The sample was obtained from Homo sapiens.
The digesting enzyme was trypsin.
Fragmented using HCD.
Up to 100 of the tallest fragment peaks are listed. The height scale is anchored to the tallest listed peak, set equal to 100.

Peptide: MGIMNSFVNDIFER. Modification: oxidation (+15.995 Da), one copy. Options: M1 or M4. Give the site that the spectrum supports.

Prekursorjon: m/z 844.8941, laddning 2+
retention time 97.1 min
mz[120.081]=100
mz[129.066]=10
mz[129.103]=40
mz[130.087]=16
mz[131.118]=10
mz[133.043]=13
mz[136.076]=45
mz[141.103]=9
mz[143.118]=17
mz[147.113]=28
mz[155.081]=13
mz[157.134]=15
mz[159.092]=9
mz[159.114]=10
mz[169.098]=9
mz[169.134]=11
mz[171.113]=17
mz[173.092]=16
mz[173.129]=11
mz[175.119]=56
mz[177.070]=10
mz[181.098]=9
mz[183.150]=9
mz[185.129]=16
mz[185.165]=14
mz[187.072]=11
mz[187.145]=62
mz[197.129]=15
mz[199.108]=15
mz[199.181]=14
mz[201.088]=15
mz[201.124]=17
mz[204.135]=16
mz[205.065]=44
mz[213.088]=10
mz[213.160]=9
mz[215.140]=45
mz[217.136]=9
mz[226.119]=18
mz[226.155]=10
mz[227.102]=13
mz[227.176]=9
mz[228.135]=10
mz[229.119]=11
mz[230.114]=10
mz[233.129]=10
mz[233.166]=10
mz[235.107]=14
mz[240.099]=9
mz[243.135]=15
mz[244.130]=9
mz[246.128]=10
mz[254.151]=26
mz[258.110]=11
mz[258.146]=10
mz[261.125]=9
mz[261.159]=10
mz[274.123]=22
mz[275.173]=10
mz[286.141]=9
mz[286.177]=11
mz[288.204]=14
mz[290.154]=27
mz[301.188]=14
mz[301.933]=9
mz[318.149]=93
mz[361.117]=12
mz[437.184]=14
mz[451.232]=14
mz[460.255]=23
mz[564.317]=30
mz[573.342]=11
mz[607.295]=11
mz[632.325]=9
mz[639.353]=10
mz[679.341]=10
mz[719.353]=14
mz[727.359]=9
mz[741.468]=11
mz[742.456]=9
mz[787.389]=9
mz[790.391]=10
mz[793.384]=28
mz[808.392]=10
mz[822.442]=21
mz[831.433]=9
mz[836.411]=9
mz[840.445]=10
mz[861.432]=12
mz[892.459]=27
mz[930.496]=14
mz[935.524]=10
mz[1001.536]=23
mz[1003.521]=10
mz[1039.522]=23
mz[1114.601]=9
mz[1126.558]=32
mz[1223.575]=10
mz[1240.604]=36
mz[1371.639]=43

The modification is located at M1, i.e. M(+15.99)GIMNSFVNDIFER. Supporting ion data: b2 at 205.065, b3 at 318.149 and y11 at 1371.639. Fit: M1, not M4.

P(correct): 99%
Interpreted peaks:
  175.119 y1
  451.232 y3
  564.317 y4
  679.341 y5
  793.384 y6
  892.459 y7
  1039.522 y8
  1126.558 y9
  1240.604 y10
  1371.639 y11
  205.065 b2
  318.149 b3
  1223.575 y10-NH3
  254.151 b3-CH4SO
  177.070 a2
  290.154 a3
  120.081 imm F